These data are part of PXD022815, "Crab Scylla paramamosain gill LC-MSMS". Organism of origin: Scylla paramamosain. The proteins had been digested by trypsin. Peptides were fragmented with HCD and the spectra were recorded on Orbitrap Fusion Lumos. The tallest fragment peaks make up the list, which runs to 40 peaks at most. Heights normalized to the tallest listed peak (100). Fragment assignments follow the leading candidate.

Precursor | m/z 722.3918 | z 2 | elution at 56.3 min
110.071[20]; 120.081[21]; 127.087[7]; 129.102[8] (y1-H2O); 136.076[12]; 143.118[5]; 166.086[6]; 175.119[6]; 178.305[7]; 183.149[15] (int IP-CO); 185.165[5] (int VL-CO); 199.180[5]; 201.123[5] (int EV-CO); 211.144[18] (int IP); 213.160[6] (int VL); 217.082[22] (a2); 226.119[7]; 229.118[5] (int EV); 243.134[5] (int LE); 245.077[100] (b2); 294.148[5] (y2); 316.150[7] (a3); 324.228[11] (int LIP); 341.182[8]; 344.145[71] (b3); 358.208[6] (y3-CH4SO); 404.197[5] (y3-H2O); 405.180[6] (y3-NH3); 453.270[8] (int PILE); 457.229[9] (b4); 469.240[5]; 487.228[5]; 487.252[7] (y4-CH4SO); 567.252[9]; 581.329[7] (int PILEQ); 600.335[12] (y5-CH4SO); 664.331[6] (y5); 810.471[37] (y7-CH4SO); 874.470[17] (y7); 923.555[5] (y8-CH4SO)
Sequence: DEVLIPILEQM[Oxidation]K
Probability: 0.99
PTMs: oxidation on M11
Monoisotopic mass: 1442.7691 Da
Precursor mass error: -0.0 ppm
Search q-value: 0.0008
Residues whose order the peaks leave open: D1-E2, P6-I7, L8-Q10, M11-K12